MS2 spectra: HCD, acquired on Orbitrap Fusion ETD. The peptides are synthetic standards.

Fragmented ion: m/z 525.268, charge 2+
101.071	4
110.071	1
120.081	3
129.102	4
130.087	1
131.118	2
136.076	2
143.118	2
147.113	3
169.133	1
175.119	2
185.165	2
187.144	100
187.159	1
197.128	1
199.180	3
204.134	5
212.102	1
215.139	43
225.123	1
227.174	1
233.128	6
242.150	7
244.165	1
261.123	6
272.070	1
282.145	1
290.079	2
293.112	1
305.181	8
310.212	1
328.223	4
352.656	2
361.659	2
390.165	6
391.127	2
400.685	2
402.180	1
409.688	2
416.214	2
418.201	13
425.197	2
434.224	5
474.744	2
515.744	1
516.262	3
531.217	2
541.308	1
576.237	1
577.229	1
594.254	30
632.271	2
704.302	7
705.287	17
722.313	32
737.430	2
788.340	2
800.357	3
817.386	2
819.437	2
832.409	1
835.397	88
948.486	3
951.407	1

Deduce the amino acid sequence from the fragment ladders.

Precursor: m/z 525.268; charge: 2+; neutral mass: 1048.521 Da.

y ladder (C-terminus first), start = water + proton (19.018):
y1 147.113: +128.095 = K
y2 204.134: +57.021 = G
y3 305.181: +101.047 = T
y4 434.224: +129.043 = E
y5 594.254: +160.030 = C(+57.02)
y6 722.313: +128.059 = Q
y7 835.397: +113.084 = L/I
y8 948.486: +113.089 = L/I
From the end of the y ladder to the whole peptide (MH+): 101.04 = T

The b ladder begins at 1.007 (a proton) and is read from the N-terminus:
b2 215.139: +214.132 = a gap that fits L/I + T (order open)
b3 328.223: +113.084 = L/I

Sequence matched: TLLQC[Carbamidomethyl]ETGK (theoretical mass 1048.522 Da). These steps cannot tell L from I.

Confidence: very high, 99%
Matched peaks: 101.071: immonium Q, 129.102: y1-H2O, 130.087: y1-NH3, 147.113: y1, 187.144: a2, 197.128: b2-H2O, 199.180: internal-LL-CO, 204.134: y2, 215.139: b2, 227.174: internal-LL, 242.150: internal-LQ, 272.070: internal-C[Carbamidomethyl]E-H2O, 290.079: internal-C[Carbamidomethyl]E, 305.181: y3, 310.212: b3-H2O, 328.223: b3, 352.656: y6-H2O++, 361.659: y6++, 391.127: internal-C[Carbamidomethyl]ET, 402.180: internal-LQC[Carbamidomethyl], 409.688: y7-NH3++, 416.214: y4-H2O, 418.201: y7++, 434.224: y4, 474.744: y8++, 516.262: precursor-H2O++, 531.217: internal-LQC[Carbamidomethyl]E, 577.229: y5-NH3, 594.254: y5, 704.302: y6-H2O, 705.287: y6-NH3, 722.313: y6, 817.386: y7-H2O, 835.397: y7, 948.486: y8